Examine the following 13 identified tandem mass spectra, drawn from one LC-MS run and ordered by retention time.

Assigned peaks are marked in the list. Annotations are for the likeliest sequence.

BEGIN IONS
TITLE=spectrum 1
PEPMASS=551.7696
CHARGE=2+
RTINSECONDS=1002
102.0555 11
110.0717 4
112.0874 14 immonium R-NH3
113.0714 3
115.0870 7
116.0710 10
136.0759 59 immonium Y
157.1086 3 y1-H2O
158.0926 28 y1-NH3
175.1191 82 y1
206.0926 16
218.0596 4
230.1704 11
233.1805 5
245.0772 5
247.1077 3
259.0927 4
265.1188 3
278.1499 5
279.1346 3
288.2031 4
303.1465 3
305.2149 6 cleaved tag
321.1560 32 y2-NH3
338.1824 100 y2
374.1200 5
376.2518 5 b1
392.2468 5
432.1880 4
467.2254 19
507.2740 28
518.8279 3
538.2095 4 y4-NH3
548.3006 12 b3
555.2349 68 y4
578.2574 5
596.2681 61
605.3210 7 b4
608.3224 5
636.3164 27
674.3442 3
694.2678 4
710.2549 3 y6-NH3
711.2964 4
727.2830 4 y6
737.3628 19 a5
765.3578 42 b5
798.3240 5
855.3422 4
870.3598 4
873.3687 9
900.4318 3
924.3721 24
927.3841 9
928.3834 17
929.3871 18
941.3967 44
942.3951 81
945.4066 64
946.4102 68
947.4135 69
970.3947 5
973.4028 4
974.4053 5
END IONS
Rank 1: [TMTpro]-AGDGC[Carbamidomethyl]YR
Certainty: near certain
Could also be: -
Share of listed intensity explained: 41%; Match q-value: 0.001; Source protein: Suppressor of tumorigenicity 7 protein (ST7, Q9NRC1)

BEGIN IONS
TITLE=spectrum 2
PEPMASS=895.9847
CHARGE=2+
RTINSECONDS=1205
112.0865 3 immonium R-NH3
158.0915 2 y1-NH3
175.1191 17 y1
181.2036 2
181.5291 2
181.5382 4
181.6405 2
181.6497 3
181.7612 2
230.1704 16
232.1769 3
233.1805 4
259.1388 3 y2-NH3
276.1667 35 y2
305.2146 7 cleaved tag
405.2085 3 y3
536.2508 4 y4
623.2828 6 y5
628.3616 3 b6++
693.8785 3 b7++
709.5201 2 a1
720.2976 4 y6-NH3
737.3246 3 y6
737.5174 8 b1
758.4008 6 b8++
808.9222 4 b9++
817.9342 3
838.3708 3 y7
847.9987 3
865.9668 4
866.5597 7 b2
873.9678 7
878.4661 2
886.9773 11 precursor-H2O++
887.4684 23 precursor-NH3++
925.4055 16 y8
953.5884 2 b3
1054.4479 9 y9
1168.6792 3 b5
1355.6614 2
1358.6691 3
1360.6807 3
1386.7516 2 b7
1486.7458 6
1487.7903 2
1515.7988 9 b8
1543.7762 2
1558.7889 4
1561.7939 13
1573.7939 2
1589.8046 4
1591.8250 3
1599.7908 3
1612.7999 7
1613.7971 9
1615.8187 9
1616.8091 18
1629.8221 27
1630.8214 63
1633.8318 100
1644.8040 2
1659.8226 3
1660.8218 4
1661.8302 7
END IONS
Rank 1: [TMTpro]-K[TMTpro]ESTNSMETR
Certainty: near certain
Could also be: -
Share of listed intensity explained: 36%; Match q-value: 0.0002; Source protein: Prefoldin subunit 3 (VBP1, P61758)

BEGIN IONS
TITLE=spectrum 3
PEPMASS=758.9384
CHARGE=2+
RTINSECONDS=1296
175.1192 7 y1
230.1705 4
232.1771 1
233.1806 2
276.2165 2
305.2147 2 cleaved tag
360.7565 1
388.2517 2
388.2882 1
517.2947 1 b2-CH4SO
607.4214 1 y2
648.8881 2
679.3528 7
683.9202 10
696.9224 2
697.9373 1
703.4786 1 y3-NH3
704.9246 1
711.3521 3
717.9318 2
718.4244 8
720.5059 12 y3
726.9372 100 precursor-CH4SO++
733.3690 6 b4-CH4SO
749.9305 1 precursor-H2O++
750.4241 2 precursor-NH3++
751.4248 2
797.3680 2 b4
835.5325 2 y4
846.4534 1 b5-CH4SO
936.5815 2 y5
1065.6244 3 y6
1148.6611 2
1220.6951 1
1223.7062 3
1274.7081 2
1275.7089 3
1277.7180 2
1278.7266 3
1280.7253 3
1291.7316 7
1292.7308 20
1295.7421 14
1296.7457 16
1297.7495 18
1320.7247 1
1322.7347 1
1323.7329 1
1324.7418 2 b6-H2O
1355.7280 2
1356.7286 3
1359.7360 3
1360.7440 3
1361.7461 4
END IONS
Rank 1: [TMTpro]-M[Oxidation]ETDIK[TMTpro]R
Certainty: very likely
Could also be: -
Share of listed intensity explained: 47%; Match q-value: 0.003; Source protein: Protein LLP homolog (LLPH, Q9BRT6)

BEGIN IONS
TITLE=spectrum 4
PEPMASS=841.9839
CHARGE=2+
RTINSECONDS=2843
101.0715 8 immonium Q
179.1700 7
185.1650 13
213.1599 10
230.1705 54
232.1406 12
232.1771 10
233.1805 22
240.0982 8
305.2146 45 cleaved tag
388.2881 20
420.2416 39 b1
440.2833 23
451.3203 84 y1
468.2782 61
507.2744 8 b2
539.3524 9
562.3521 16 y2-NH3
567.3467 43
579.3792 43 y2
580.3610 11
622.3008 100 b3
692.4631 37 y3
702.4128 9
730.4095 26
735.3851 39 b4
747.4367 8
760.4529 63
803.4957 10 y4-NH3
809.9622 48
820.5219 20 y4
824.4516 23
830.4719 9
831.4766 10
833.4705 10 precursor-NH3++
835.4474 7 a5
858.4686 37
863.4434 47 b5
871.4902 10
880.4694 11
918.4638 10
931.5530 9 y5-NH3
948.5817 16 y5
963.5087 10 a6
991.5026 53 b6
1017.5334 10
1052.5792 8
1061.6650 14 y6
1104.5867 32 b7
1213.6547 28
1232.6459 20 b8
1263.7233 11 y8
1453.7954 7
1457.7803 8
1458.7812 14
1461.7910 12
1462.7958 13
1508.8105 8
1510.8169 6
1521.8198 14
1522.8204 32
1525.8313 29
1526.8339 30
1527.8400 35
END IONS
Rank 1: [TMTpro]-DSDIQQLQK[TMTpro]
Certainty: near certain
Could also be: -
Share of listed intensity explained: 45%; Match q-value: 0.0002; Source protein: Mediator of RNA polymerase II transcription subunit 4 (MED4, Q9NPJ6)

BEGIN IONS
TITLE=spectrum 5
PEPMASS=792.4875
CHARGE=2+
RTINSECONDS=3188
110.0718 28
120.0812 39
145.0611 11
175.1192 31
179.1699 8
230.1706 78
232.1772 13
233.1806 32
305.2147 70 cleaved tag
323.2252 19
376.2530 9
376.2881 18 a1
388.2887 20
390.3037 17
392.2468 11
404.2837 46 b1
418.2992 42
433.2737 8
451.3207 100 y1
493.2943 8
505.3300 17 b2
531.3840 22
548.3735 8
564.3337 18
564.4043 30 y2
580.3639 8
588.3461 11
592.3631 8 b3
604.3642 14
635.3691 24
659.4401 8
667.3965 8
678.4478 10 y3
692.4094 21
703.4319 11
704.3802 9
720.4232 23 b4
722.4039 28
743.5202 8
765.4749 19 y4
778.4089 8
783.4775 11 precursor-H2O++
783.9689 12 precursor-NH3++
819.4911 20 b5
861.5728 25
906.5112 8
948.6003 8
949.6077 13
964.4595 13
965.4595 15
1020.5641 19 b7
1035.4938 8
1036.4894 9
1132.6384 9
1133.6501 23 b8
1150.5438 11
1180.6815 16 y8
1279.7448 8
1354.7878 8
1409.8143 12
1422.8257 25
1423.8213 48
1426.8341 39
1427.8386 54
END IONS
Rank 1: [TMTpro]-VTSQVSNLK[TMTpro]
Certainty: near certain
Could also be: -
Share of listed intensity explained: 33%; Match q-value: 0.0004; Source protein: SUMO-specific isopeptidase USPL1 (USPL1, Q5W0Q7)

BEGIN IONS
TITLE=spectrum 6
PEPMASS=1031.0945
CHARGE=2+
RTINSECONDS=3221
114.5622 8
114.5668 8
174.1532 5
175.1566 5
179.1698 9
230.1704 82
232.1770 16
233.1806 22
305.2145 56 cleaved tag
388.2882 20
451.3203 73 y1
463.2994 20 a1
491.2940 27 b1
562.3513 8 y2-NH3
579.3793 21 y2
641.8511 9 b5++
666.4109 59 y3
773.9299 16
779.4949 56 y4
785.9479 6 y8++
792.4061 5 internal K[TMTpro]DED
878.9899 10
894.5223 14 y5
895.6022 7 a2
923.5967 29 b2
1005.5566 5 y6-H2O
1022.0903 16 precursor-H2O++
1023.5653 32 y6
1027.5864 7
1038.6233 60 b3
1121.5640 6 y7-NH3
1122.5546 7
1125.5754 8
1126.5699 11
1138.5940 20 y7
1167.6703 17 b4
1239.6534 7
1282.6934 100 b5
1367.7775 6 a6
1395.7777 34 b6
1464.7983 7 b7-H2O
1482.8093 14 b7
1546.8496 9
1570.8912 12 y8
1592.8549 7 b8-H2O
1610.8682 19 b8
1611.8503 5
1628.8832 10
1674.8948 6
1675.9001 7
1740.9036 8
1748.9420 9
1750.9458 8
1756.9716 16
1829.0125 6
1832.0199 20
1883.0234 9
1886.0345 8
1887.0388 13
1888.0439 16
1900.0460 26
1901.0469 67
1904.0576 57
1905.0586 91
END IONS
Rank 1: [TMTpro]-WK[TMTpro]DEDISQK[TMTpro]
Certainty: near certain
Could also be: -
Share of listed intensity explained: 54%; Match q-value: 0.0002; Source protein: Holocytochrome c-type synthase (HCCS, P53701)

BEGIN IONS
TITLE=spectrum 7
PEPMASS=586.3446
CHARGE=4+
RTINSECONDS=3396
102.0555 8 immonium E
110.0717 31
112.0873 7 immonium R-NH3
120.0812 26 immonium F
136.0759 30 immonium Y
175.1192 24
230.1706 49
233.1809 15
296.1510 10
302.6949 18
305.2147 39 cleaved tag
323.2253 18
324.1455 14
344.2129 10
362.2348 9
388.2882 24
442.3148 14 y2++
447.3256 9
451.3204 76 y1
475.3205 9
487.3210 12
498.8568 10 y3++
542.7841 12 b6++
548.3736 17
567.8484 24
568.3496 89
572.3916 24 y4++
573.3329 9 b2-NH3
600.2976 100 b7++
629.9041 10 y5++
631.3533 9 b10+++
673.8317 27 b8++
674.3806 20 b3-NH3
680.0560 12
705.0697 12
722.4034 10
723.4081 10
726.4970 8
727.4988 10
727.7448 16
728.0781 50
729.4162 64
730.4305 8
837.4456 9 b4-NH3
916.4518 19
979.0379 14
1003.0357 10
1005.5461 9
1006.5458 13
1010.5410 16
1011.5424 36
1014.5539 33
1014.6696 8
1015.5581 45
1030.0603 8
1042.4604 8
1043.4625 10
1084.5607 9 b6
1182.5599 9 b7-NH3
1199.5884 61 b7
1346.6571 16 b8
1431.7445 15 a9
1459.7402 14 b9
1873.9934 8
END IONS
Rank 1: [TMTpro]-RETYTEDFIK[TMTpro]K[TMTpro]
Certainty: near certain
Could also be: -
Share of listed intensity explained: 40%; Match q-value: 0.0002; Source protein: Small ribosomal subunit protein uS9m (MRPS9, P82933)

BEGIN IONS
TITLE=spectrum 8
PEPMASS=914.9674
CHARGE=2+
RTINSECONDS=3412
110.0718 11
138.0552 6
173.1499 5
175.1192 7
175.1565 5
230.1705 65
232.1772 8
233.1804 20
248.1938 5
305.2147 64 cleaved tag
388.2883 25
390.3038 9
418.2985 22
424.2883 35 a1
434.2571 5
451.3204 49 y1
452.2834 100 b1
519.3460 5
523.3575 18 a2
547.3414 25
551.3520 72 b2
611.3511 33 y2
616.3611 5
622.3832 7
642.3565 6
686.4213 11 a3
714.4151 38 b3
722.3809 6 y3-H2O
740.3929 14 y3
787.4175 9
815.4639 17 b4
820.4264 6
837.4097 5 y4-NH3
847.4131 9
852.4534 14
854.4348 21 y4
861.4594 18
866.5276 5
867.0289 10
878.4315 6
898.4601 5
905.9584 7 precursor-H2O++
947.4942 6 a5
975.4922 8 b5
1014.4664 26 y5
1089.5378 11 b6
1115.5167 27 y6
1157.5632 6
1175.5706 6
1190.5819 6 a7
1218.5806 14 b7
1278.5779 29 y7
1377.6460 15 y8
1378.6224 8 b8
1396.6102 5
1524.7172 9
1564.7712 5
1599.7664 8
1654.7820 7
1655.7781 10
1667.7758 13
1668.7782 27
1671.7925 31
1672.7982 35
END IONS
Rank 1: [TMTpro]-FVYTC[Carbamidomethyl]NEC[Carbamidomethyl]K[TMTpro]
Certainty: near certain
Could also be: -
Share of listed intensity explained: 57%; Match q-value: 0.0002

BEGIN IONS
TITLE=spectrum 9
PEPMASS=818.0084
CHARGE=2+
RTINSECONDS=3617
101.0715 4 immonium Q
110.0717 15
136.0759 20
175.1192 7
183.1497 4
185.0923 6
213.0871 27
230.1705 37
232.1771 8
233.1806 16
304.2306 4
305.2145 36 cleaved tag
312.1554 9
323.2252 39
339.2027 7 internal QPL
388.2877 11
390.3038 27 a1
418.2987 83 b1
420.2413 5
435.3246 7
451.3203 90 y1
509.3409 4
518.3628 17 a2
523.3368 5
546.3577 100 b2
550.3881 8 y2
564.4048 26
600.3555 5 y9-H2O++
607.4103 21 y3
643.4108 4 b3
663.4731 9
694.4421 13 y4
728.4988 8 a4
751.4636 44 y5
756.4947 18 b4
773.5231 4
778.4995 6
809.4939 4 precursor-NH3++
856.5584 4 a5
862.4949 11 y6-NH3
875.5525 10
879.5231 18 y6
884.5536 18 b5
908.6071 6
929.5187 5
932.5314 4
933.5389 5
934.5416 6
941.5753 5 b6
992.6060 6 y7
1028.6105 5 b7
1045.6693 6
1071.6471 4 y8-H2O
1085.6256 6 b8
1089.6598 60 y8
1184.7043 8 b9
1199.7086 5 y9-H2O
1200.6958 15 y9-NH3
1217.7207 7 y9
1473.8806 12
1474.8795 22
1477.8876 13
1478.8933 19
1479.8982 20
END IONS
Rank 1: [TMTpro]-LQPLQGSGVK[TMTpro]
Certainty: near certain
Could also be: -
Share of listed intensity explained: 63%; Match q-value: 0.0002; Source protein: Histone-lysine N-methyltransferase SETD5 (SETD5, Q9C0A6)

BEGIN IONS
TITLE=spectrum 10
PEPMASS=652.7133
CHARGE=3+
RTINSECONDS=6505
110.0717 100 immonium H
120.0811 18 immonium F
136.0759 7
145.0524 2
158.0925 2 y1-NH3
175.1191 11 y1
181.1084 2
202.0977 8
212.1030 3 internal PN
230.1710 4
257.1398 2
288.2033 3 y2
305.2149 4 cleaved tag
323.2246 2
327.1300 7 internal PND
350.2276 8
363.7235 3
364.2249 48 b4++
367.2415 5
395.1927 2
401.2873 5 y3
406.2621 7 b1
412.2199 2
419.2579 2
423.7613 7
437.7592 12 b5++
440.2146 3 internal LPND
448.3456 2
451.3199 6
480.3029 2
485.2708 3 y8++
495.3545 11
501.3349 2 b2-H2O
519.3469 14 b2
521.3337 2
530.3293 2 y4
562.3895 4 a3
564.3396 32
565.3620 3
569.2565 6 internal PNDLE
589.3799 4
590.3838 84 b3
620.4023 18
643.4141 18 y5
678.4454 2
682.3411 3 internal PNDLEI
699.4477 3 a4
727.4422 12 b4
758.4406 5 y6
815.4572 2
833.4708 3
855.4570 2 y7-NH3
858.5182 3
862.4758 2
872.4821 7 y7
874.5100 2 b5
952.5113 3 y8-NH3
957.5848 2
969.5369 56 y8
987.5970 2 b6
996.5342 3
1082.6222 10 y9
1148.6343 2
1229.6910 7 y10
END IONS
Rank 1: [TMTpro]-TIAHFLPNDLEILR
Certainty: near certain
Could also be: -
Share of listed intensity explained: 75%; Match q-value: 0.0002; Source protein: Zinc finger protein 654 (ZNF654, Q8IZM8)

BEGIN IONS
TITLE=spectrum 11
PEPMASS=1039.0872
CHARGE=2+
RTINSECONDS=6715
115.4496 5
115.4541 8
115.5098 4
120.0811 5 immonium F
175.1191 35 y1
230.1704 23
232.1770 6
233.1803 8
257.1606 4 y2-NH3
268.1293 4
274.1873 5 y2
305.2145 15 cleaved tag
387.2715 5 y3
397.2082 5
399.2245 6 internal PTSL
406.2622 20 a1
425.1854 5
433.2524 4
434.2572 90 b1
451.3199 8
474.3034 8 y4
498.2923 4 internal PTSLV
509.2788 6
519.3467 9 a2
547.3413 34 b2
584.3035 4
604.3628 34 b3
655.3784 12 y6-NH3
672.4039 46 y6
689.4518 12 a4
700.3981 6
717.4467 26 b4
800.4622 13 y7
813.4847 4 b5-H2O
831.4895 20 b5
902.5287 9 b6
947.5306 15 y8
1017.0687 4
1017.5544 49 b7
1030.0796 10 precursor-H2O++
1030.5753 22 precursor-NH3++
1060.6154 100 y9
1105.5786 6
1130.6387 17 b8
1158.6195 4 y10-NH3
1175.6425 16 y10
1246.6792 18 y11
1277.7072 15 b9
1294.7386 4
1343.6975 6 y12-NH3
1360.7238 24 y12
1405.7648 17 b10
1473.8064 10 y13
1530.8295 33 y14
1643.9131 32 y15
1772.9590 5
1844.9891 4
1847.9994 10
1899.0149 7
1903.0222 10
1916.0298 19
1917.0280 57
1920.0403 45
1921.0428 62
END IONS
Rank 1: [TMTpro]-ELGLNADLFQPTSLVR
Certainty: near certain
Could also be: -
Share of listed intensity explained: 71%; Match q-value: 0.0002; Source protein: E3 ubiquitin-protein ligase HECTD3 (HECTD3, Q5T447)

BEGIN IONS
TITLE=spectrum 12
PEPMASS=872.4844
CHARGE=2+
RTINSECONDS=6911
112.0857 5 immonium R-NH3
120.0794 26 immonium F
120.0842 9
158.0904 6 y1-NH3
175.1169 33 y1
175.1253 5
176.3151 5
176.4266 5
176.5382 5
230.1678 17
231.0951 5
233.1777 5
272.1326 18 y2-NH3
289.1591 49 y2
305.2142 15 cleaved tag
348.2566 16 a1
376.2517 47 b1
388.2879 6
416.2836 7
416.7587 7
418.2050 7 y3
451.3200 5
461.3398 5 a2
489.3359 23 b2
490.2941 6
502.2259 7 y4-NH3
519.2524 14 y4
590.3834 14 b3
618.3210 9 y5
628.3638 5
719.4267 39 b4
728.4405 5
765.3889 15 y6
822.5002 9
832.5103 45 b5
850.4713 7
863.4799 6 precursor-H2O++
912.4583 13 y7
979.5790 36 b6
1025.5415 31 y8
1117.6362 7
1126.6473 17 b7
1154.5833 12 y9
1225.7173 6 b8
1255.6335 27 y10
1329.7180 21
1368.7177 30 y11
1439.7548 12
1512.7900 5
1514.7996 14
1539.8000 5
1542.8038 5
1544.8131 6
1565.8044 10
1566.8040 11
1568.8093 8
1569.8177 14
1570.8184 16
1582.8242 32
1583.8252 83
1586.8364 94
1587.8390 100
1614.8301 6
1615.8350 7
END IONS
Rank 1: [TMTpro]-ALTELFFVTENR
Certainty: near certain
Could also be: -
Share of listed intensity explained: 50%; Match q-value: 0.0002; Source protein: Zinc finger ZZ-type and EF-hand domain-containing protein 1 (ZZEF1, O43149)

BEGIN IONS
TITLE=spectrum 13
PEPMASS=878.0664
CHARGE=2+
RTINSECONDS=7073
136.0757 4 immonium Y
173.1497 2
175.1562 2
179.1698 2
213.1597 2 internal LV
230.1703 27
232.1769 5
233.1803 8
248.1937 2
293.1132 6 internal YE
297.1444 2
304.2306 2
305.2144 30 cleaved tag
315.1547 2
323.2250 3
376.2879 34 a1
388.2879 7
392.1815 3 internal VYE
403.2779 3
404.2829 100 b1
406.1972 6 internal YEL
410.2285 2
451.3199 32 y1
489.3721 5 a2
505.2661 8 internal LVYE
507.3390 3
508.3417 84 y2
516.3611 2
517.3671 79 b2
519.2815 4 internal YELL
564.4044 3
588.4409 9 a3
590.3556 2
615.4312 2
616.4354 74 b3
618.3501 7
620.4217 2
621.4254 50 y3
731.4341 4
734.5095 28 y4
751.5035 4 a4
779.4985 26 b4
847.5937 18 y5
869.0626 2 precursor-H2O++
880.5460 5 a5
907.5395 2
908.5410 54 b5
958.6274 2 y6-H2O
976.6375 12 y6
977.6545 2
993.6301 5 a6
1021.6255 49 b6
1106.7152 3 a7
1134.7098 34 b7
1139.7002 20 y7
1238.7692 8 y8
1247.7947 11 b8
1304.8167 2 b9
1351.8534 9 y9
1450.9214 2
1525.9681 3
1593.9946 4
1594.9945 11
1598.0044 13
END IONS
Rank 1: [TMTpro]-VLVYELLLGK[TMTpro]
Certainty: near certain
Could also be: -
Share of listed intensity explained: 86%; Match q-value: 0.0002; Source protein: 28S rRNA (cytosine-C(5))-methyltransferase (NSUN5, Q96P11)

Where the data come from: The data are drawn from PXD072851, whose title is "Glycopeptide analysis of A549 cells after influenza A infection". Experimental condition: organism: Homo sapiens; influenza A virus; strain: A549; material: cells; fraction: F13. Protease used: trypsin. Which fragmentation method? HCD.